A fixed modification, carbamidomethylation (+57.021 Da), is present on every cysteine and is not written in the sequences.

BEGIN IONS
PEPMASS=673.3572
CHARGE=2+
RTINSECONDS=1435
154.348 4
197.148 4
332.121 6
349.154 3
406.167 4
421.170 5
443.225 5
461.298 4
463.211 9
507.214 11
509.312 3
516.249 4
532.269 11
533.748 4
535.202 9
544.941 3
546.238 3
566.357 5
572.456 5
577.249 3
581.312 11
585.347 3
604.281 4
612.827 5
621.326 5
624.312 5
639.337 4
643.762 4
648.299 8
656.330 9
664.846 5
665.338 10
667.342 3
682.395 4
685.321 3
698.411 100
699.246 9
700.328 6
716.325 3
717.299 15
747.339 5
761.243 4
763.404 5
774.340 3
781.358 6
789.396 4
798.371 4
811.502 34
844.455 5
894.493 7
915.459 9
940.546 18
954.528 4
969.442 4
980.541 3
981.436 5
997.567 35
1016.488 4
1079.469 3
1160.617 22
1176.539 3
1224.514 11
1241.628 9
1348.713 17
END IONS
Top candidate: NAYGELPAAQIAK
Confidence: very likely
PTMs: none | Molecular formula: C60H96N16O19 | Monoisotopic mass: 1344.7038 Da | Precursor mass error: -2.9 ppm | Explained intensity: 45% | Cleavages seen: 5 of 12 | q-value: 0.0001 | Precursor neutral mass: 1344.700 Da | Residues the ladder does not order: N1-A2, P7-K13
Identified fragments: y7 (698.411) | y8 (811.502) | y9 (940.546) | y10 (997.567) | y11 (1160.617) | b3 (349.154) | b4 (406.167) | b6 (648.299) | y10-NH3 (980.541) | b3-NH3 (332.121) | b8-H2O (798.371) | precursor-NH3^2+ (664.846) | int(AYGE) (421.170)

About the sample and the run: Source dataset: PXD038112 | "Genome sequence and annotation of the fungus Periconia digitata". The sample derives from Periconia digitata. Recorded for this sample: strain: Y3 (CNCM I-4278); material: mycelium. The proteins were cleaved with trypsin. The instrument in this experiment was timsTOF Pro.